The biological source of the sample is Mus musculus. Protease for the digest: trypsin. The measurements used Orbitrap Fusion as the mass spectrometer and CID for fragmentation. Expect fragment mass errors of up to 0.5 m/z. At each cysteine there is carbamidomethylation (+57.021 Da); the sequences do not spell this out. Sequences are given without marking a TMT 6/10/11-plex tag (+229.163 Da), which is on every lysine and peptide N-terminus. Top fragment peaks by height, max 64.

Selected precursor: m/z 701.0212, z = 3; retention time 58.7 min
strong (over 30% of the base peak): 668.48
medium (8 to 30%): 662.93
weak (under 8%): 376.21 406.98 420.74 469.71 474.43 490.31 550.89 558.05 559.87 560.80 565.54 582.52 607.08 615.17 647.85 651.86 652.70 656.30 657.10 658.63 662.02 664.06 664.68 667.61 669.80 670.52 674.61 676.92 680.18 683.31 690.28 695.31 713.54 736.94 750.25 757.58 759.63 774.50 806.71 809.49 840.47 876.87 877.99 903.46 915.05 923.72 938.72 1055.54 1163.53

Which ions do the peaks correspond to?
420.74: b5-98^2+
490.31: y2
582.52: y8^2+
615.17: b8-98^2+
668.48: prec-98^3+
757.58: b11-98^2+
806.71: b11^2+
903.46: y6
1163.53: y8

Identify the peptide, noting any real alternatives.
1. S[Phospho]REQQPYEGNINK | 99%

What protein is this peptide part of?
Leucine-rich repeat-containing protein 7 (Lrrc7, Q80TE7), residues 1343 to 1355.

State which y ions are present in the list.
y2, y6 and y8.

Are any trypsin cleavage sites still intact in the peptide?
The number of missed sites is 1: after R2.

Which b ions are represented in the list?
b11.